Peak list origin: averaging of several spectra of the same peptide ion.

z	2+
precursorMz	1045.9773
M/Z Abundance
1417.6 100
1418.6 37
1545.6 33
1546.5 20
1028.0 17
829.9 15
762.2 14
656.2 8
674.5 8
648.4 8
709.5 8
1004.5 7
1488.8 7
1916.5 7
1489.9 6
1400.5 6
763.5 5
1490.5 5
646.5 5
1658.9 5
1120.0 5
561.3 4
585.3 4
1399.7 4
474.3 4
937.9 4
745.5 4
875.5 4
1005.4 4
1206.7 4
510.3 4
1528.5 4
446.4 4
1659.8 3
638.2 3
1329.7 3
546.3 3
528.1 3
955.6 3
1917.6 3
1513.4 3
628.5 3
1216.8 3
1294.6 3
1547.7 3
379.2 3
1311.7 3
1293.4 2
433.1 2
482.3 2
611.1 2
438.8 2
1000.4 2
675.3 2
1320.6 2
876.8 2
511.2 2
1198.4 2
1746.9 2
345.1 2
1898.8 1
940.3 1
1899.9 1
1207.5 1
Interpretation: ESSEIGAPNSDEINSSEAVR [99%]
Mods: none
Share of listed intensity explained: 78%
Backbone bonds with an ion: 14 of 19
Protein match: Proteasomal ubiquitin receptor ADRM1 homolog rpn1301 (rpn1301, Q9Y7Y6)
Residues whose order the peaks leave open: E1-S2, S3-E4, S10-D11, A18-R20
Peak annotations: 1417.6 = y13, 1418.6 = y13 13C, 1545.6 = y15, 1546.5 = y15 13C, 829.9 = y16²⁺, 762.2 = y7, 656.2 = b7-H2O, 674.5 = b7, 648.4 = y6, 709.5 = y13²⁺, 1004.5 = y9, 1488.8 = y14, 1489.9 = y14 13C, 1400.5 = y13-NH3, 646.5 = a7, 1658.9 = y16, 561.3 = y5, 585.3 = b6-H2O, 1399.7 = y13-H2O, 474.3 = y4, 937.9 = y18²⁺, 875.5 = y8, 1005.4 = y9 13C, 1206.7 = y11, 1659.8 = y16 13C, 1329.7 = b13, 546.3 = b5, 528.1 = b5-H2O, 955.6 = b10-NH3, 1311.7 = b13-H2O, 433.1 = b4, 1320.6 = y12, 345.1 = y3, 1898.8 = b19-H2O, 1207.5 = y11 13C

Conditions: Sample: Schizosaccharomyces pombe. Which fragmentation method? CID. MS2 resolution: low (0.5 m/z tolerance).